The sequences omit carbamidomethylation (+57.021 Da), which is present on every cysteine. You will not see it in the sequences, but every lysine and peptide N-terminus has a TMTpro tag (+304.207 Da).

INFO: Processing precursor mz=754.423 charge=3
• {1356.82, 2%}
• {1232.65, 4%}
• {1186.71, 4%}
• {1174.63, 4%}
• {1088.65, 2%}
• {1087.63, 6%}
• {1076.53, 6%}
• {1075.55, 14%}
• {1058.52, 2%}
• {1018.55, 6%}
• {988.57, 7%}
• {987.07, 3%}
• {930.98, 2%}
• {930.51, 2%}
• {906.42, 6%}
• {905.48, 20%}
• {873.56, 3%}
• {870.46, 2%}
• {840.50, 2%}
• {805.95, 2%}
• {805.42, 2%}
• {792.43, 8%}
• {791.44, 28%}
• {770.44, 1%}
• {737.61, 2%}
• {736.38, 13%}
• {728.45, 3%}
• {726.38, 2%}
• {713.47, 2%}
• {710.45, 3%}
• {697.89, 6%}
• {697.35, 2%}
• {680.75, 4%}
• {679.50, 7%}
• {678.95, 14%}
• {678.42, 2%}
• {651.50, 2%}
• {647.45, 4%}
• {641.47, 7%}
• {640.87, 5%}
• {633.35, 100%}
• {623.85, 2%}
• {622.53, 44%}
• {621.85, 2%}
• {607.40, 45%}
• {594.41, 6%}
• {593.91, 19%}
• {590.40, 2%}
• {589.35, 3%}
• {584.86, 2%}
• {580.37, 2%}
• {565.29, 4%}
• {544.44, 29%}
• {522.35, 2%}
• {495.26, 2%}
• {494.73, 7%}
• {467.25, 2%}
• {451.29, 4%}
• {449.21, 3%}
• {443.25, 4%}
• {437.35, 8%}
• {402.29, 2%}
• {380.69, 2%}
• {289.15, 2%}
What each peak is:
| m/z | ion |
|---|---|
| 289.15 | y(2) |
| 402.29 | y(3) |
| 544.44 | b(7)++ |
| 565.29 | y(4) |
| 593.91 | b(8)++ |
| 622.53 | b(9)++ |
| 647.45 | b(3) |
| 678.95 | b(10)++ |
| 736.38 | b(11)++ |
| 791.44 | y(6) |
| 792.43 | y(6) iso1 |
| 873.56 | b(5) |
| 905.48 | y(7) |
| 906.42 | y(7) iso1 |
| 987.07 | b(15)++ |
| 988.57 | b(6) |
| 1018.55 | y(8) |
| 1075.55 | y(9) |
| 1076.53 | y(9) iso1 |
| 1087.63 | b(7) |
| 1088.65 | b(7) iso1 |
| 1174.63 | y(10) |
| 1186.71 | b(8) |
| 1356.82 | b(10) |
Likeliest peptide: VQDLLDVVGLNPEYINR [99%]
PTMs: only the fixed ones; Calculated monoisotopic mass: 2260.2388 Da; Backbone bonds with an ion: 11 of 16; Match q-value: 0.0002; Source protein: Oligopeptide transport ATP-binding protein OppF (KY5_5215, A0A291QFJ7); Residues: 180-196; Neutral mass: 2260.247 Da; Order not shown by the fragments: V1-D3, P12-E13, N16-R17

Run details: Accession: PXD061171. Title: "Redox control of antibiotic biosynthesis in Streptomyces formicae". Biological source: Streptomyces formicae. Digested with trypsin. The instrument was Orbitrap Eclipse, and the fragmentation method was CID. The fragment scans are low resolution (about ±0.5 m/z).